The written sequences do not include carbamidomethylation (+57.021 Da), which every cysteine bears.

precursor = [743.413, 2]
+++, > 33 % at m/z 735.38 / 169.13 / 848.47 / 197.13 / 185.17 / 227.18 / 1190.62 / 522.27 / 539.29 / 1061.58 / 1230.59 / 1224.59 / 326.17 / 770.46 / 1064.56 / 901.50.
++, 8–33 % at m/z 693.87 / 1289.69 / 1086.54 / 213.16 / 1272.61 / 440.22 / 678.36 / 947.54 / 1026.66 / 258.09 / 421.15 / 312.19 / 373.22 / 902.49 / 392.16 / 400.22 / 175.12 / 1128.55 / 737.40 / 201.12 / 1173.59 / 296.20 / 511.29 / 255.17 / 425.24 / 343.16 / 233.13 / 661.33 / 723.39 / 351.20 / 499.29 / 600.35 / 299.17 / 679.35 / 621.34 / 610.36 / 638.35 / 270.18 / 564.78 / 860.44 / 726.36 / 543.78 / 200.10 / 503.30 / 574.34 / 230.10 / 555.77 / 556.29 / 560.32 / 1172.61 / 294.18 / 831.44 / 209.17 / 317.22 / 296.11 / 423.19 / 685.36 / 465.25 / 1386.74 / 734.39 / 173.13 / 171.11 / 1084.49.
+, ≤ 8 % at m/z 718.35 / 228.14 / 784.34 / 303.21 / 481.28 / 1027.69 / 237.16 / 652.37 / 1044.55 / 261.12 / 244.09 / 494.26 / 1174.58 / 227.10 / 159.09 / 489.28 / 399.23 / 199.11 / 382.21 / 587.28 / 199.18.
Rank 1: VPVENVLGGVGNGFK - highly likely
Modifications: none
Molecular formula: C67H108N18O20
Calculated mass: 1484.7987 Da
Explained intensity: 54%
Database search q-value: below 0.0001
Taxon: Bombyx mori
Measured neutral mass: 1484.811 Da
Fragment matches:
mz,ion
294.18,y2+
351.20,y3+
465.25,y4+
522.27,y5+
621.34,y6+
678.36,y7+
735.38,y8+
848.47,y9+
947.54,y10+
1061.58,y11+
1190.62,y12+
1289.69,y13+
1386.74,y14+
693.87,y14++
197.13,b2+
296.20,b3+
425.24,b4+
539.29,b5+
638.35,b6+
661.33,y7-NH3+
718.35,y8-NH3+
831.44,y9-NH3+
1044.55,y11-NH3+
1172.61,y12-H2O+
1173.59,y12-NH3+
685.36,y14-NH3++
169.13,a2+
511.29,a5+
610.36,a6+
171.11,int LG
185.17,int VL-CO
213.16,int VL
228.14,int LGG
244.09,int EN
270.18,int VLG
326.17,int PVE
343.16,int VEN
440.22,int PVEN
652.37,int PVENVL

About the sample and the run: The sample originates from Bombyx mori. Conditions of this sample: material: whole animal; time: pupa, day 3 post-pupation; stage: pupa. Proteolysis was carried out with trypsin. Acquisition: HCD on Orbitrap Exploris 480.